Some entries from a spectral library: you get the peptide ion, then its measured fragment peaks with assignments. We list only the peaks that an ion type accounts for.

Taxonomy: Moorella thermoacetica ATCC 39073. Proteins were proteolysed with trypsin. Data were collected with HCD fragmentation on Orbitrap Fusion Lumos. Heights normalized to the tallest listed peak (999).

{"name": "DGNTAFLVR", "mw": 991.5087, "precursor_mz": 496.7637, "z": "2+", "ms2": {"120.081": [271, "imm F"],"145.061": [102, "a2"],"173.056": [110, "b2"],"173.092": [113, "internal-TA"],"175.119": [306, "y1"],"216.098": [73, "internal-NT"],"269.089": [80, "b3-H2O"],"274.188": [176, "y2"],"287.099": [98, "b3"],"370.136": [124, "b4-H2O"],"387.272": [306, "y3"],"388.145": [69, "b4"],"401.732": [108, "y7-H2O(2+)"],"402.223": [83, "y7-NH3(2+)"],"534.340": [999, "y4"],"605.378": [718, "y5"],"688.420": [66, "y6-H2O"],"706.426": [499, "y6"],"803.443": [83, "y7-NH3"],"820.468": [89, "y7"]}}
Conf.: confident